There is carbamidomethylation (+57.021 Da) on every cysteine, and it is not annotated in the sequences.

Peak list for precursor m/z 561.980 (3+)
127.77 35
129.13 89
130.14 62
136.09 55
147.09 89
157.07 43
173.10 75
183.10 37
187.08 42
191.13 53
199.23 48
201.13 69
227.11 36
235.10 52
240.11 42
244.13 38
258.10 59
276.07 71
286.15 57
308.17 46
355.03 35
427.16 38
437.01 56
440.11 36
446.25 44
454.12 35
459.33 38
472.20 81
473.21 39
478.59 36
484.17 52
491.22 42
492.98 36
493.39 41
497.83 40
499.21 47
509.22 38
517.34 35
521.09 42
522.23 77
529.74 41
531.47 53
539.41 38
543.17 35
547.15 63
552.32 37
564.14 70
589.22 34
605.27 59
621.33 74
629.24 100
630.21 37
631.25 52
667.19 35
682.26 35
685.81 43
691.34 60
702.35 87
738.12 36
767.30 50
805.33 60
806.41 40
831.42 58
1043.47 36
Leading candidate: VTIILTTHNSGGLTEK (confidence 99%)
PTMs: none
Calculated monoisotopic mass: 1682.9203 Da
Cleavages seen: 9 of 15
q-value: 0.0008
Measured neutral mass: 1682.918 Da
Residues whose order the peaks leave open: V1-T2, L5-T6, T7-H8, S10-G11, G12-T14
What each peak is:
147.09 y1
276.07 y2
547.15 y5
691.34 y7
805.33 y8
1043.47 y10
522.23 y10(2+)
629.24 y12(2+)
685.81 y13(2+)
201.13 b2
427.16 b4
173.10 a2
286.15 a3
806.41 y8 M+1

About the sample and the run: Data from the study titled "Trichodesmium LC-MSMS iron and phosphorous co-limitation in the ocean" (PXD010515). The sample was obtained from Trichodesmium erythraeum IMS101. Sample conditions: strain: IMS101. Protease used: trypsin. Instrument for these spectra: Orbitrap Fusion. Fragment tolerance: 0.5 m/z.